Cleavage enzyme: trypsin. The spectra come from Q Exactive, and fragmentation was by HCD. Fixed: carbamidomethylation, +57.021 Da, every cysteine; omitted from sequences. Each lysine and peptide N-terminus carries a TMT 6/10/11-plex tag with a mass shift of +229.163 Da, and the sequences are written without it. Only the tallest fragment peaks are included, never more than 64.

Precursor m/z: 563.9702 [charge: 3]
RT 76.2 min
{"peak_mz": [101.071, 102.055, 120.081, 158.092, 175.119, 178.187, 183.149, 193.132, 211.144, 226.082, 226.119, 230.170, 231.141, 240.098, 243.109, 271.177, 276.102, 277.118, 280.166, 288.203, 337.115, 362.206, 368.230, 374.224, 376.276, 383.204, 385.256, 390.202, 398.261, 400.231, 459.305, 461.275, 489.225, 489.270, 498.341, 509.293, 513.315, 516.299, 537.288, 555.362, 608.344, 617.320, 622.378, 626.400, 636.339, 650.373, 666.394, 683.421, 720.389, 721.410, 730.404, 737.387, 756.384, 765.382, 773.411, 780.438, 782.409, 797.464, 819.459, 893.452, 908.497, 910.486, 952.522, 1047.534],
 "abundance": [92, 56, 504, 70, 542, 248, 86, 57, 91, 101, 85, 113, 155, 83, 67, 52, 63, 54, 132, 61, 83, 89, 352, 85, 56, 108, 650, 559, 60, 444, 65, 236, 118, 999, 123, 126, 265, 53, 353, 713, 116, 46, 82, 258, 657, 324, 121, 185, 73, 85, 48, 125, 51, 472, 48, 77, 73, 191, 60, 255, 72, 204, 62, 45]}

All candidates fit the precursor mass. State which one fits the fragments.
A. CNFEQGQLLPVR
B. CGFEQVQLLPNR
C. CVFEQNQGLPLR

C - CVFEQNQGLPLR.

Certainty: 0.99
Identified fragments: imm(Q) 101.071, imm(E) 102.055, imm(F) 120.081, y1-NH3 158.092, y1 175.119, int. LP-CO 183.149, y3^2+ 193.132, int. LP 211.144, whole tag 230.170, int. QN 243.109, y2-NH3 271.177, int. FE 277.118, y2 288.203, a1 362.206, y3-NH3 368.230, y3 385.256, b1 390.202, a2 461.275, b2 489.270, y4 498.341, y5 555.362, a3 608.344, b3 636.339, y6-NH3 666.394, y6 683.421, a4 737.387, b4 765.382, y7-NH3 780.438, y7 797.464, y8-NH3 908.497